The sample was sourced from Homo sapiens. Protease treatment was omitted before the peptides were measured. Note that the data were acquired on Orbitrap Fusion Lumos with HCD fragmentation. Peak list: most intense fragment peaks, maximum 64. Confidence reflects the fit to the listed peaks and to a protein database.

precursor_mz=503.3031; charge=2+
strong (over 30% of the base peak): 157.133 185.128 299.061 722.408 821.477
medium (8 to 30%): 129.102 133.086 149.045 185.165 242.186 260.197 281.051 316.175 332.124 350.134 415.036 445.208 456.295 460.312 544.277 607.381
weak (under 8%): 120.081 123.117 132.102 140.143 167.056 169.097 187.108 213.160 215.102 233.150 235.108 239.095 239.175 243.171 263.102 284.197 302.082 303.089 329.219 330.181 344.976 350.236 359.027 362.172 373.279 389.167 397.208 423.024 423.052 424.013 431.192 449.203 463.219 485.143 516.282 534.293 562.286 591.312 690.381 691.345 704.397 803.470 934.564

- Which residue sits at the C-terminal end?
  L/I, that is, leucine or isoleucine.

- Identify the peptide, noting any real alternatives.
  ALVDFSLKL
Conf.: 99%

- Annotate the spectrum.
  157.133 [a2] | 821.477 [y7] | 722.408 [y6] | 185.128 [b2] | 607.381 [y5] | 260.197 [y2] | 185.165 [int. LV-CO] | 460.312 [y4] | 332.124 [int. DFS-H2O] | 350.134 [int. DFS] | 242.186 [y2-H2O] | 132.102 [y1] | 213.160 [int. LV] | 215.102 [int. VD] | 120.081 [F immonium] | 373.279 [y3] | 463.219 [int. DFSL] | 449.203 [int. VDFS] | 934.564 [y8] | 362.172 [int. VDF] | 704.397 [y6-H2O] | 803.470 [y7-H2O] | 284.197 [b3] | 243.171 [y2-NH3] | 187.108 [int. VD-CO] | 235.108 [int. FS] | 263.102 [int. DF] | 329.219 [int. SLK]

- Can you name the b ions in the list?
  b2 and b3.

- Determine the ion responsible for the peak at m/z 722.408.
  For m/z 722.408, the assignment is y6: the last 6 residues (DFSLKL), charge 1+.